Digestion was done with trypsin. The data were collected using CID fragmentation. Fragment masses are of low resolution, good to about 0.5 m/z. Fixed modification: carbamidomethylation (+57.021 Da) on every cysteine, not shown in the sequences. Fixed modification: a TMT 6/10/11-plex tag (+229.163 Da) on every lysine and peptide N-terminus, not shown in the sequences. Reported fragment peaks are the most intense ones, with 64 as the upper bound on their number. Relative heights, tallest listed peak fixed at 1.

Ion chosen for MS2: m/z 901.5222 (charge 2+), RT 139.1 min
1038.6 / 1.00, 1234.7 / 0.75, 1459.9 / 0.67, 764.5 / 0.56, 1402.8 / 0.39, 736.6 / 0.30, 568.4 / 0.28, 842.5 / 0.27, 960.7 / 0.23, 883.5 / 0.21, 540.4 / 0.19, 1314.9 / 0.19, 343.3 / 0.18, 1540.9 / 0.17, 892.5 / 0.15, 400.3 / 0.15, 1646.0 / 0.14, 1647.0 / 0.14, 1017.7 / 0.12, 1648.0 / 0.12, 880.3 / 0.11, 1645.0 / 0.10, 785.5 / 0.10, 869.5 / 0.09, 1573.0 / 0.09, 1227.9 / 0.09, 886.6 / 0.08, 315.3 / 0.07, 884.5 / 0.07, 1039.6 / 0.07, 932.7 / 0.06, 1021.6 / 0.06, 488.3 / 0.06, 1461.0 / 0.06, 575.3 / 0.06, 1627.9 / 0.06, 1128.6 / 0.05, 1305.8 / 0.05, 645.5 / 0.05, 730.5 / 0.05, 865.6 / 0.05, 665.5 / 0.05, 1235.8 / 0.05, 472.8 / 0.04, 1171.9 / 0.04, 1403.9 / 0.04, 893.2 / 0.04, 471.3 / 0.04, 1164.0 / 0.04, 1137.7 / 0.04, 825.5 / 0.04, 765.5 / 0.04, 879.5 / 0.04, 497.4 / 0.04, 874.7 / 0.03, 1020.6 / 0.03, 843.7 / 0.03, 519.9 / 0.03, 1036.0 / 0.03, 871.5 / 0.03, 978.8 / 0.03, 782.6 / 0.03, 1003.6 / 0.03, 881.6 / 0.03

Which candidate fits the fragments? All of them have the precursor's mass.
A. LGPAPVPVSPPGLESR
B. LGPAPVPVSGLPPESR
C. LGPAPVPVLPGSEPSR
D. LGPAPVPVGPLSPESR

D
Compare the matched b and y ions: 19 for A, 21 for B, 23 for C and 25 for D.

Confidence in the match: confident, 99%
Peaks accounted for: 488.3 y4 | 575.3 y5 | 785.5 y7 | 842.5 y8 | 1038.6 y10 | 519.9 y10 2+ | 1137.7 y11 | 1234.7 y12 | 1305.8 y13 | 1402.8 y14 | 1459.9 y15 | 730.5 y15 2+ | 343.3 b1 | 400.3 b2 | 497.4 b3 | 568.4 b4 | 665.5 b5 | 764.5 b6 | 960.7 b8 | 1017.7 b9 | 1227.9 b11 | 1314.9 b12 | 1540.9 b14 | 1627.9 b15 | 825.5 y8-NH3 | 1020.6 y10-H2O | 1021.6 y10-NH3 | 315.3 a1 | 540.4 a4 | 736.6 a6 | 932.7 a8 | 892.5 prec-H2O 2+ | 765.5 b6 isotope | 1039.6 y10 isotope | 1235.8 y12 isotope | 1403.9 y14 isotope | 1461.0 y15 isotope